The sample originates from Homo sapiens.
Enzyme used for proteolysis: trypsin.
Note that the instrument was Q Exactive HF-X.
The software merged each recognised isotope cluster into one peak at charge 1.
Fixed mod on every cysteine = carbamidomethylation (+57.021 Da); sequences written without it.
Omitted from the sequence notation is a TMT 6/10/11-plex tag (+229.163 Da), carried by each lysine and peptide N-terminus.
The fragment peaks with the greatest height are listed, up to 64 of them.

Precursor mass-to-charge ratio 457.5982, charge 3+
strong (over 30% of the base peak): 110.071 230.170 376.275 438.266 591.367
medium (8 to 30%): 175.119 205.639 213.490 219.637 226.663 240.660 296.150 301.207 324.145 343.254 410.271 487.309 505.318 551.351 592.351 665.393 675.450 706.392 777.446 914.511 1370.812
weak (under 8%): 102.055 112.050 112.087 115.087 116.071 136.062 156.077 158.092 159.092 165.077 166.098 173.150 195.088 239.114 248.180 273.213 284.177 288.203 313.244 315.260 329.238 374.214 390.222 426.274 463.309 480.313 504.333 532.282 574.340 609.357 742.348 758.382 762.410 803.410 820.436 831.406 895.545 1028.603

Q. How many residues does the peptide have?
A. Peptide length = 8 residues.

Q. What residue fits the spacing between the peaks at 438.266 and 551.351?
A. A difference of 113.085 is observed; it matches leucine or isoleucine (L/I), residue mass 113.084.

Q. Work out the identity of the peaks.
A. 376.275 (y1 +K); 505.318 (y2 +E); 592.351 (y3 +S); 706.392 (y4 +N); 820.436 (y5 +N); 301.207 (b1 +A); 438.266 (b2 +H); 219.637 (b2++); 551.351 (b3 +I); 665.393 (b4 +N); 390.222 (b5++ +N); 487.309 (y2-H2O); 574.340 (y3-H2O); 803.410 (y5-NH3); 762.410 (b5-NH3); 273.213 (a1); 410.271 (a2); 102.055 (immonium E); 110.071 (immonium H); 230.170 (tag ion)

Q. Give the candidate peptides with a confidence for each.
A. AHINNSEK, probability 0.99

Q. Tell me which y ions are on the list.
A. y1, y2, y3, y4 and y5.

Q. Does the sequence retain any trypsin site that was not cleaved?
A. None present.